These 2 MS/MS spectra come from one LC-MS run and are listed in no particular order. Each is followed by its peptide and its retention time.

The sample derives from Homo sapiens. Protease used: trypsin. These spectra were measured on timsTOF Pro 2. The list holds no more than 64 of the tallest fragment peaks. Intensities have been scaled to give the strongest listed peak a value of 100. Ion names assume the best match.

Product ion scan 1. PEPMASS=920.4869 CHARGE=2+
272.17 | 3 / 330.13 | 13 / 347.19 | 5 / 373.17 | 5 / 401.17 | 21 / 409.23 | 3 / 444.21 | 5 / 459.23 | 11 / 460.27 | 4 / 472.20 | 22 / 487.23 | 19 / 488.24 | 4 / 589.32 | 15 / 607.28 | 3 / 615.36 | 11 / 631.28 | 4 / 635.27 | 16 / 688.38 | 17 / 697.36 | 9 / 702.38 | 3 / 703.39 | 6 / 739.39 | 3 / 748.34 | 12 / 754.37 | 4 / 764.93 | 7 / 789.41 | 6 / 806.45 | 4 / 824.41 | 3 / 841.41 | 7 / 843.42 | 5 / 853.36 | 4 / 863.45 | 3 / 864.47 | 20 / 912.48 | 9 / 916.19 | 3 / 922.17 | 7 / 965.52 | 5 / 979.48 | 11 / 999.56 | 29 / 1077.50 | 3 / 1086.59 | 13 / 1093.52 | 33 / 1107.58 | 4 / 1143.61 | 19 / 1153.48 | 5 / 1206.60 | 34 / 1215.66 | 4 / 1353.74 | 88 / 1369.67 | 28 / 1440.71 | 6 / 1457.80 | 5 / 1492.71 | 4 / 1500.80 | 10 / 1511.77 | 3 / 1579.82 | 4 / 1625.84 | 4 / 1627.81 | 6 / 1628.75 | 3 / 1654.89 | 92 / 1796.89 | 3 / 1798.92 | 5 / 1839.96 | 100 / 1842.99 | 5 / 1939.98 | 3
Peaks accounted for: [(272.17, "y2 +PR"), (615.36, "y5 +PVF"), (702.38, "y6 +S"), (789.41, "y7 +S"), (999.56, "y9 +PL"), (1086.59, "y10 +S"), (1143.61, "y11 +G"), (1353.74, "y13 +PL"), (1500.80, "y14 +F"), (1654.89, "y16 +PG"), (863.45, "y17^2 +A"), (487.23, "b6"), (697.36, "b8 +PL"), (754.37, "b9 +G"), (841.41, "b10 +S"), (459.23, "a6"), (1839.96, "prec")]
Assignment: GGAPGFPLGSPLSSPVFPR
How sure: almost certain
Other possibilities: nothing close
RT: 113.7 min

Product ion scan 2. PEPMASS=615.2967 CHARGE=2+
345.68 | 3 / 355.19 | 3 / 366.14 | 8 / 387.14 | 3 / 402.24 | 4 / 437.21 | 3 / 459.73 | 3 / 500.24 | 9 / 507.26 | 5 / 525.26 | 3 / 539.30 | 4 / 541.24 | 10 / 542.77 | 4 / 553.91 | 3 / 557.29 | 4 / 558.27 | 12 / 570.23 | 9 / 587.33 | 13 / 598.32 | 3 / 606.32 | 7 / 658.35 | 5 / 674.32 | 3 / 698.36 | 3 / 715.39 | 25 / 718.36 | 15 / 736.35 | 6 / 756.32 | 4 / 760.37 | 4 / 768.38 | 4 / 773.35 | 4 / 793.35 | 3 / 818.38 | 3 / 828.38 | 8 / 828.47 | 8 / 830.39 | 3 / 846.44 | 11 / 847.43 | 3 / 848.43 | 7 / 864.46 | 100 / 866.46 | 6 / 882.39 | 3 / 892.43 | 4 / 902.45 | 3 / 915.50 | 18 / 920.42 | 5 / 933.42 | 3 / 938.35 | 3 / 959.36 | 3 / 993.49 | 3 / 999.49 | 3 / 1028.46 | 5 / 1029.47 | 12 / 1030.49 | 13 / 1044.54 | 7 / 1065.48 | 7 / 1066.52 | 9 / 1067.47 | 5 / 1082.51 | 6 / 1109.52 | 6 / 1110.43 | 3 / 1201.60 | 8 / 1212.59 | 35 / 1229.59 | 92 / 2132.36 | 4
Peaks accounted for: [(525.26, "y4"), (864.46, "y7 +PNK"), (1082.51, "y8 +W(diox)"), (366.14, "b2 +FW(diox)"), (920.42, "b7"), (507.26, "y4-H2O"), (846.44, "y7-H2O"), (847.43, "y7-NH3"), (1065.48, "b8-H2O"), (1229.59, "prec"), (558.27, "internal W(diox)PNK")]
Assignment: FW(diox)PNKNTYK
How sure: highly likely
Other possibilities: nothing close
RT: 25.1 min